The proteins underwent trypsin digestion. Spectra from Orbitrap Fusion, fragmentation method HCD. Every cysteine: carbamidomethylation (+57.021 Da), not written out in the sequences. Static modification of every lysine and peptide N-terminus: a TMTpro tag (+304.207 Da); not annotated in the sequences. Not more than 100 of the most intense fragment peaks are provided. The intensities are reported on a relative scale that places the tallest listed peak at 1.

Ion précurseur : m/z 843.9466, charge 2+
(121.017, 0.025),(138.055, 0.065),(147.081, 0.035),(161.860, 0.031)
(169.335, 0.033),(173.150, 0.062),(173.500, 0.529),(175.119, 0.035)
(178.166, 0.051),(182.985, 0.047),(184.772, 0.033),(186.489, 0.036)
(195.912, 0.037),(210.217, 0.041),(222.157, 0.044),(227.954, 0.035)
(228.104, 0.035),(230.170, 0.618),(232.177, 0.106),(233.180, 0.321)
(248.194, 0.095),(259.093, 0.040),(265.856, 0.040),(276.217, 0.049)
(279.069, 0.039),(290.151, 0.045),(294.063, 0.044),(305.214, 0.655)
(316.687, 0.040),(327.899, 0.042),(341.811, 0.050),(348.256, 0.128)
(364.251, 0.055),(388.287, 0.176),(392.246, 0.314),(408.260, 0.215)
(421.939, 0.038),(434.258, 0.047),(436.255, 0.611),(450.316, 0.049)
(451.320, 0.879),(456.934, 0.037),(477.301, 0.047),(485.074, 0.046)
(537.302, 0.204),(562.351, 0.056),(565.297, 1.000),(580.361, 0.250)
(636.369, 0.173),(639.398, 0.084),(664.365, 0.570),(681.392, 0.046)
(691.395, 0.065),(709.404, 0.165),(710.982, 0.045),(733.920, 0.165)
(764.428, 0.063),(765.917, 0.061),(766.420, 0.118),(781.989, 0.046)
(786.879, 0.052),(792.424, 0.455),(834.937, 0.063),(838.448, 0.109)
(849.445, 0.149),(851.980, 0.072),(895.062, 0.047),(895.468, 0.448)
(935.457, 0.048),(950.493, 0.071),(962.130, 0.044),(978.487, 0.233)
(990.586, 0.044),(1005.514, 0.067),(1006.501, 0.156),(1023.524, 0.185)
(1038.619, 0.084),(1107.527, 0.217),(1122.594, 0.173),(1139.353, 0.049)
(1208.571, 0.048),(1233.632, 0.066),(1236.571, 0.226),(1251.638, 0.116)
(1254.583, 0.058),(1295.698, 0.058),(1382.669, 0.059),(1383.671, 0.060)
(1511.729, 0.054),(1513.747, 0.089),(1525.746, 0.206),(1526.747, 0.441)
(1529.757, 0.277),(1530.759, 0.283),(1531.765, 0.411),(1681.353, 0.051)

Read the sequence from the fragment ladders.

The precursor sits at m/z 843.9466 with charge 2+, so the neutral mass is 1685.879 Da.

From the C-terminus, the y series, with water plus one proton (19.018) as its origin:
y1 451.320: +432.302 = K(+304.21)
y2 580.361: +129.041 = E
y3 709.404: +129.043 = E
y4 838.448: +129.044 = E
y5 895.468: +57.020 = G
y6 1023.524: +128.056 = Q
y7 1122.594: +99.070 = V
y8 1251.638: +129.044 = E
Remainder from the last y ion to MH+: 435.25 = M with the terminal +304.21

From the N-terminus, the b series, with one proton (1.007) as its origin:
b1 436.255: +435.248 = M with the terminal +304.21
b2 565.297: +129.042 = E
b3 664.365: +99.068 = V
b4 792.424: +128.059 = Q
b5 849.445: +57.021 = G
b6 978.487: +129.042 = E
b7 1107.527: +129.040 = E
b8 1236.571: +129.044 = E
From the last b ion to the whole peptide (MH+ - H2O): 432.30 = K(+304.21)

The matching sequence is MEVQGEEEK, which has a calculated mass of 1685.879 Da.

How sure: 99%
Peak assignments: 565.30 b2, 451.32 y1, 305.21 tag ion, 436.26 b1, 664.37 b3, 792.42 b4, 895.47 y5, 580.36 y2, 978.49 b6, 1236.57 b8, 1107.53 b7, 408.26 a1, 537.30 a2, 1023.52 y6, 1122.59 y7, 636.37 a3, 709.40 y3, 1006.50 y6-NH3, 849.45 b5, 1251.64 y8, 838.45 y4, 950.49 a6, 1005.51 y6-H2O, 1233.63 y8-H2O, 691.40 y3-H2O, 764.43 a4, 834.94 prec-H2O^2, 562.35 y2-H2O, 1208.57 a8, 259.09 internal EE